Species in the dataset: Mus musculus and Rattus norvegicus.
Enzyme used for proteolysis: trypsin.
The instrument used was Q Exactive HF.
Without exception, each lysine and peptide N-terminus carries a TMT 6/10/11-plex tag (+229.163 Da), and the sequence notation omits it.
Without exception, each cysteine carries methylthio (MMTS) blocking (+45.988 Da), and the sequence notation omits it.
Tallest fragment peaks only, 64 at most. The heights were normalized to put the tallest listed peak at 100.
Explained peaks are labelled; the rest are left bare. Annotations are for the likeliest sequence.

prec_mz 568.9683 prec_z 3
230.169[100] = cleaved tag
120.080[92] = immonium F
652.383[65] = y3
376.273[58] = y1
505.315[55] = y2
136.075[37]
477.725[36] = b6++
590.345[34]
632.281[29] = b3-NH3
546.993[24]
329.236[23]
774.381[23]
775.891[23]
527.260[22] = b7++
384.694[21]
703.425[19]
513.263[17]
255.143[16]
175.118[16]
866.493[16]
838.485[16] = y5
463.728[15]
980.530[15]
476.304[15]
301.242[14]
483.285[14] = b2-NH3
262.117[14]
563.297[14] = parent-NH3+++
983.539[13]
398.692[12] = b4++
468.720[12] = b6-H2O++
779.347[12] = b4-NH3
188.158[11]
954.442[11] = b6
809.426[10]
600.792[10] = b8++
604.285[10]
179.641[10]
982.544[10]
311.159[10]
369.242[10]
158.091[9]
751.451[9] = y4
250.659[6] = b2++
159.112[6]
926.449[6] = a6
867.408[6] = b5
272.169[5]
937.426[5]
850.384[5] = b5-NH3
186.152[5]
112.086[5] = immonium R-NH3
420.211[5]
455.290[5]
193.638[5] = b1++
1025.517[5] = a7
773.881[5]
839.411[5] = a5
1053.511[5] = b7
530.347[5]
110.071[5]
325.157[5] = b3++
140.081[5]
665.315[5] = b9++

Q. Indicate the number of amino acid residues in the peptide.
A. 10 residues.

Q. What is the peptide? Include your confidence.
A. RNCFASVFEK
Confidence in the match: 0.99
Probable second peptide in the scan: VFNLYPR (2+, m/z 569.33): y1 175.118, y2 272.169, b2 476.304, b3 590.345, b4 703.425, y6 809.426, b5 866.493